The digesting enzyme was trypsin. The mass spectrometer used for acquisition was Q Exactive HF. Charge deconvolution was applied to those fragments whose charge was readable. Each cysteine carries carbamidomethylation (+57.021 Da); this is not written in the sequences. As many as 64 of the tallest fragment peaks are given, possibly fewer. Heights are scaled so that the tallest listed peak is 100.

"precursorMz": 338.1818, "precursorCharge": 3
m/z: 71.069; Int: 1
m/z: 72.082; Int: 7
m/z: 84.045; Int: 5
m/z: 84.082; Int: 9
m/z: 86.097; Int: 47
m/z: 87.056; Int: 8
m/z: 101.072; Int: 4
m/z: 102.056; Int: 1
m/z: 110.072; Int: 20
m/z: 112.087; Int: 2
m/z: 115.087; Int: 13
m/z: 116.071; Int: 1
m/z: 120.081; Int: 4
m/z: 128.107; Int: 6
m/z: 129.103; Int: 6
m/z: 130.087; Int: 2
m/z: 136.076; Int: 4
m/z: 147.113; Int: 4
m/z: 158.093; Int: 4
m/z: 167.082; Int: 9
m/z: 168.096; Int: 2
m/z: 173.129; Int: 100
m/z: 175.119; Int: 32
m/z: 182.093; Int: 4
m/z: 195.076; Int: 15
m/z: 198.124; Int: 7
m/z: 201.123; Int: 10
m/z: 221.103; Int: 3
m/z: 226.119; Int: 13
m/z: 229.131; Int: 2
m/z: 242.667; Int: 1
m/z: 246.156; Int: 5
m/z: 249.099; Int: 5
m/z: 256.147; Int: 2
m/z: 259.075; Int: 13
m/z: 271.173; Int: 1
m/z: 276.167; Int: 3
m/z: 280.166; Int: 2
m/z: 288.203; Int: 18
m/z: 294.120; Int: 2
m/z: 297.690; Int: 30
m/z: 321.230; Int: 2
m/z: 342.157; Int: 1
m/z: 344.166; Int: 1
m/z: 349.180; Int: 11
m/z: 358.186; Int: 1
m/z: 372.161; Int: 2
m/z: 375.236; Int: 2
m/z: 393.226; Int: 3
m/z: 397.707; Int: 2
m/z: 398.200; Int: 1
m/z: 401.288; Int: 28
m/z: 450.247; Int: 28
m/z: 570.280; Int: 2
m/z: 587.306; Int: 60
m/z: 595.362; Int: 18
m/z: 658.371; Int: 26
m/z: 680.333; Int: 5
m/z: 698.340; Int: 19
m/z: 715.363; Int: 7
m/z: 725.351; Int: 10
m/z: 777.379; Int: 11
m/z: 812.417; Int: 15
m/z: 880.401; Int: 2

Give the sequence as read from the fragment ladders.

Precursor at m/z 338.1818 and 3+, hence neutral mass 1011.524 Da.

y series, reading in from the C-terminus, initial value water plus a proton (19.018):
y1 175.119: +156.101 = R
y2 246.156: +71.037 = A
y3 393.226: +147.070 = F
y4 450.247: +57.021 = G
y5 587.306: +137.059 = H
y6 715.363: +128.057 = Q
y7 812.417: +97.054 = P
Spacing between the final y ion and MH+: 200.11 = a gap (could be L/I + S, or T + V, in either order)

Combined: [200.11 Da]PQHGFAR. These steps give only the mass of each gap.

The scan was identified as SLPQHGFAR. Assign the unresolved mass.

200.11 Da is SL, whose residues add up to 200.116.
Calculated mass 1011.525 Da; observed 1011.524 Da.

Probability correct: 99%
Annotated peaks: 175.119 is y1, 246.156 is y2, 393.226 is y3, 450.247 is y4, 587.306 is y5, 715.363 is y6, 358.186 is y6++, 812.417 is y7, 201.123 is b2, 158.093 is y1-NH3, 229.131 is y2-NH3, 570.280 is y5-NH3, 698.340 is y6-NH3, 398.200 is y7-NH3++, 280.166 is b3-H2O, 173.129 is a2, 198.124 is int. PQ-CO, 226.119 is int. PQ, 342.157 is int. HGF, 84.045 is imm(Q-NH3), 86.097 is imm(L/I), 101.072 is imm(Q), 110.072 is imm(H), 112.087 is imm(R-NH3), 120.081 is imm(F)